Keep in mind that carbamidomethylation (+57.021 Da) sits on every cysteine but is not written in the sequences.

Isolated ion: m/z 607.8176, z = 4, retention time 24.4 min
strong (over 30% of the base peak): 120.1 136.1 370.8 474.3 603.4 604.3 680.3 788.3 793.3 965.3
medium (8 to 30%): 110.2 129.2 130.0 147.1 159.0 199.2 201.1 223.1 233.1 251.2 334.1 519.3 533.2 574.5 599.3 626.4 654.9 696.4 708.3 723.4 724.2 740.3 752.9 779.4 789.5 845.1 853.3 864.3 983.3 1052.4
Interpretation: HGNQDGVFQHTGLLALHEVLSR
Confidence in the match: 0.99
Precursor error: +0.2 ppm | Bonds covered: 10 of 21 | Measured neutral mass: 2427.241 Da
Identified fragments: 120.1 imm(F) | 370.8 y6^2+ | 474.3 y4 | 519.3 y9^2+ or y14-H2O^3+ | 574.5 y15^3+ | 603.4 y5 | 626.4 y17^3+ | 654.9 y12^2+ | 696.4 b13^2+ | 708.3 b7 | 723.4 y13^2+ or y6-NH3 | 740.3 y6 | 752.9 b14^2+ | 788.3 b15^2+ | 845.1 b16^2+ | 853.3 y7 | 965.3 b9-H2O | 983.3 b9

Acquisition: Organisms in this study: Drosophila melanogaster and Homo sapiens. Recorded for this sample: strain: S2. The protease here was trypsin. The data come from Orbitrap Fusion. The fragment scans are low resolution (about ±0.5 m/z).